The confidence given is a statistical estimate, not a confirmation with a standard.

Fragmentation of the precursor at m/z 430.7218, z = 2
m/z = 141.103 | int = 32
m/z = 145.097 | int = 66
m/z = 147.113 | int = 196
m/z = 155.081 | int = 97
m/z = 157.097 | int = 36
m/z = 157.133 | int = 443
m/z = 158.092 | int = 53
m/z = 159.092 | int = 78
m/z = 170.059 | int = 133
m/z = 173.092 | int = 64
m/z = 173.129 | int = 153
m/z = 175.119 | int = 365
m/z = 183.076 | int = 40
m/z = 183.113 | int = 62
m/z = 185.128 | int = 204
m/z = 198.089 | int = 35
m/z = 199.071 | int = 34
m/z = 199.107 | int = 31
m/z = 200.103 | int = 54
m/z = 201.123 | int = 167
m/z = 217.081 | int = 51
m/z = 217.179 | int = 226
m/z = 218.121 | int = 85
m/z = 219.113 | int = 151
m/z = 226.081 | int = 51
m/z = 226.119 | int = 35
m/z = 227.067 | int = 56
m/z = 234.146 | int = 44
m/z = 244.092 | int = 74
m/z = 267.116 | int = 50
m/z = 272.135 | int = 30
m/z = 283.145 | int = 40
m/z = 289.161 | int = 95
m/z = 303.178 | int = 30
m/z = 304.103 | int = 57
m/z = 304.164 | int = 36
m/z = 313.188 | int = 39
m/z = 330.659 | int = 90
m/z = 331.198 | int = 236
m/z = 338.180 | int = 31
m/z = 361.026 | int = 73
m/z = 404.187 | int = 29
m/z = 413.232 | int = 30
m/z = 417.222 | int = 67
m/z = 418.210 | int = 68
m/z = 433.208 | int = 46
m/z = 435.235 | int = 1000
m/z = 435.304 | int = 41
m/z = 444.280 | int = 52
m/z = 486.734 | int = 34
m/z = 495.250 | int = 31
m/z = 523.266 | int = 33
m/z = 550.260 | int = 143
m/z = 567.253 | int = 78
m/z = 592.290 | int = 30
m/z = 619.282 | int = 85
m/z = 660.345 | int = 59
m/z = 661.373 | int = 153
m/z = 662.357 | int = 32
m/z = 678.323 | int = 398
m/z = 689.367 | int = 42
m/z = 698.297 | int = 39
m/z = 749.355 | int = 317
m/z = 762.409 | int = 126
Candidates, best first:
* LSHNAYR: 0.50
Neutral mass: 859.429 Da
Annotation: 158.092 = y(1)-NH3+ | 173.129 = a(2)+ | 175.119 = y(1)+ | 183.113 = b(2)-H2O+ | 201.123 = b(2)+ | 330.659 = y(5)++ | 338.180 = b(3)+ | 523.266 = b(5)+

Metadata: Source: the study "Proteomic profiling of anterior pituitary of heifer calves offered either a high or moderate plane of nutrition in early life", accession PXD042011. The biological source of the sample is Bos taurus. Conditions of this sample: material: anterior pituitary; time: 21 weeks of age. Protein cleavage by trypsin. Run on Q Exactive HF, fragmented with HCD.